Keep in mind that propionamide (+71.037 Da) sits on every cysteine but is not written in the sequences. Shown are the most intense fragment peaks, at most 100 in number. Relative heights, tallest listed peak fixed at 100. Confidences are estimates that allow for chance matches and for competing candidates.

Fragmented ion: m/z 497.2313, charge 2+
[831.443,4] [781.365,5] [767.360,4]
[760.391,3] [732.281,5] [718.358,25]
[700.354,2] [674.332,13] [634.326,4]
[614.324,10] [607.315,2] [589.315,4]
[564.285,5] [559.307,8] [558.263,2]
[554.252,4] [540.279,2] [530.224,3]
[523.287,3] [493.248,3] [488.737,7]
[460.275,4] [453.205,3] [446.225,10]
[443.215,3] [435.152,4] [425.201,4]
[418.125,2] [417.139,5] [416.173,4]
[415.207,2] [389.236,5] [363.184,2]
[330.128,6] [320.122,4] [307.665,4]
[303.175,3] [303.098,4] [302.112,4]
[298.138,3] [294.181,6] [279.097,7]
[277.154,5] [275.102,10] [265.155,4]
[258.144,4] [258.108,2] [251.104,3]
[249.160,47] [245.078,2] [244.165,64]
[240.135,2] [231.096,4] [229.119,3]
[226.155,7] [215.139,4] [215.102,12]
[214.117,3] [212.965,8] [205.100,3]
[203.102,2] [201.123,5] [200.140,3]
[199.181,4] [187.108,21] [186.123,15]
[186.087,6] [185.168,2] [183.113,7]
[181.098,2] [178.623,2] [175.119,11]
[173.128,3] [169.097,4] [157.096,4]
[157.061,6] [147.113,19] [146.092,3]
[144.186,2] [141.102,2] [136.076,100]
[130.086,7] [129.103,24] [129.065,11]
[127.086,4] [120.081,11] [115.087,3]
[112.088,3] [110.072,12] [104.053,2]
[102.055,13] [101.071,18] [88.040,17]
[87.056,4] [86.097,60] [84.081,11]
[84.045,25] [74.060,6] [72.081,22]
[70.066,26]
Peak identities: 147.113 (y1 +K); 244.165 (y2 +P); 446.225 (y4 +SD); 559.307 (y5 +I); 674.332 (y6 +D); 157.061 (b1 +(fo)-Q); 320.122 (b2 +Y); 435.152 (b3 +D); 129.103 (y1-H2O); 130.086 (y1-NH3); 226.155 (y2-H2O); 215.102 (y4-NH3 2+); 302.112 (b2-H2O); 303.098 (b2-NH3); 417.139 (b3-H2O); 418.125 (b3-NH3); 530.224 (b4-H2O); 732.281 (b6-H2O); 129.065 (a1); 173.128 (internal IS-CO); 183.113 (internal IS-H2O); 201.123 (internal IS); 229.119 (internal DI); 251.104 (internal YD-CO); 279.097 (internal YD); 70.066 (Imm-P); 84.045 (Imm-Q-NH3); 84.081 (Imm-K-NH3); 86.097 (Imm-L/I); 88.040 (Imm-D); 101.071 (Imm-Q); 136.076 (Imm-Y)
Rank 1: (fo)-QYDISDPK
P(correct): 0.65
Other possibilities: none in contention
Neutral mass: 992.448 Da

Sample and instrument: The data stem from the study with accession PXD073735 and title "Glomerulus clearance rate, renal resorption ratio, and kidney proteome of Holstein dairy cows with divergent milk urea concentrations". Organism of origin: Bos taurus. Conditions of this sample: strain: German Holstein; material: kidney cortex and medulla; medium: total mixed ration, 15% crude protein. Proteins were subjected to digestion with trypsin. The mass spectrometer used for acquisition was Q Exactive HF.